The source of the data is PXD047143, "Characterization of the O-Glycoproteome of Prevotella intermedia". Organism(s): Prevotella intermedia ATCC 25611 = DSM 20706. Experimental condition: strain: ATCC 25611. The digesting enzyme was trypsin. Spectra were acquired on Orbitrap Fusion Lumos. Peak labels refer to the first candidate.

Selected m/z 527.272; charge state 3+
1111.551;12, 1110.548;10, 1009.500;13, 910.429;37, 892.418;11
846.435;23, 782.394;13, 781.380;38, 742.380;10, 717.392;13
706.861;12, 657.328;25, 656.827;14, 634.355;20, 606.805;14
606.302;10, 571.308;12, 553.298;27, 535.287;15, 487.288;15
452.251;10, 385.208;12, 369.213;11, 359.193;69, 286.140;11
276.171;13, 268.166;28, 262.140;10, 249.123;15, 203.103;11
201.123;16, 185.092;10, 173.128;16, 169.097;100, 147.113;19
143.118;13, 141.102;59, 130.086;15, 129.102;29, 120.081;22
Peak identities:
m/z 169.10: b2
m/z 359.19: y3
m/z 141.10: a2
m/z 910.43: y7
m/z 129.10: y1-H2O
m/z 268.17: b3
m/z 553.30: b6-H2O
m/z 846.44: y7-CH4SO
m/z 120.08: imm. F
m/z 634.36: y5
m/z 147.11: y1
m/z 201.12: int(VT)
m/z 173.13: int(VT-CO)
m/z 487.29: y4
m/z 130.09: y1-NH3
m/z 606.81: y10++ isotope
m/z 656.83: y11++
m/z 717.39: y6-CH4SO
m/z 1009.50: y8
m/z 276.17: int(FK)
m/z 1111.55: y9 isotope
m/z 571.31: b6
m/z 203.10: int(TT)
m/z 892.42: y7-H2O
m/z 369.21: b4
m/z 185.09: int(TT-H2O)
m/z 452.25: b5-H2O
m/z 262.14: y2
m/z 1110.55: y9
m/z 606.30: y10++
Proposed peptides:
  PAVTTTVEM(+15.99)FKPDK [high]
PTMs: oxidation on M9; Molecular formula: C70H114N16O23S; Backbone bonds with an ion: 11 of 13; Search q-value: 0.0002; Measured neutral mass: 1578.794 Da; Order taken from the database: P1-A2, E8-M9